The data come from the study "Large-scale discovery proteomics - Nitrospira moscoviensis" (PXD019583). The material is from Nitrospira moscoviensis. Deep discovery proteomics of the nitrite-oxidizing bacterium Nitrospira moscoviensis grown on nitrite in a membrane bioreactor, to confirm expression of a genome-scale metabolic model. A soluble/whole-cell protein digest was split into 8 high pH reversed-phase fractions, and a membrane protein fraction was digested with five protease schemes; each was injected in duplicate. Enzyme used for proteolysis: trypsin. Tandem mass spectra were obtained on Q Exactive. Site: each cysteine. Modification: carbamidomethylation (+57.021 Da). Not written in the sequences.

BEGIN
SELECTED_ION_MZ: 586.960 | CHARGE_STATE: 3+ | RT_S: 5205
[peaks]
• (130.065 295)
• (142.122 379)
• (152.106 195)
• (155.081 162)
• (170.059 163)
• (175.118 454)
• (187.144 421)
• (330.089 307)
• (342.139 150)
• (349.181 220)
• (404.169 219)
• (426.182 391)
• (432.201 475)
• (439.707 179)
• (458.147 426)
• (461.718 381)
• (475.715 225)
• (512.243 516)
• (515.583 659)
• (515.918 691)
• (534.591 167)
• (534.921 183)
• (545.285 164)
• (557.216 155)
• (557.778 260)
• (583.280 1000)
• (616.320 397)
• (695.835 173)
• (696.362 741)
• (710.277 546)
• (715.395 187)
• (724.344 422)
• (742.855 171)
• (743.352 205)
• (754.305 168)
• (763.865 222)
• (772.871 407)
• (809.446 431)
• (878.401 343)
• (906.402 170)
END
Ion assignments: y1 +R = 175.12; y3 +SS = 349.18; y4 +Y = 512.24; y5 +A = 583.28; y6 +L = 696.36; y7 +L = 809.45; y12(2+) = 695.84; y13(2+) +G = 724.34; y14(2+) +P = 772.87; y14(3+) = 515.58; b7 = 754.31; y14-18(2+) = 763.87; a2 = 187.14; y14(3+) 13C = 515.92
Candidate: LTPGFEAPVLLAYSSR with a calcium ion in place of two protons (+37.947 Da); the site is not settled
Match probability: 90%
Neutral mass: 1757.858 Da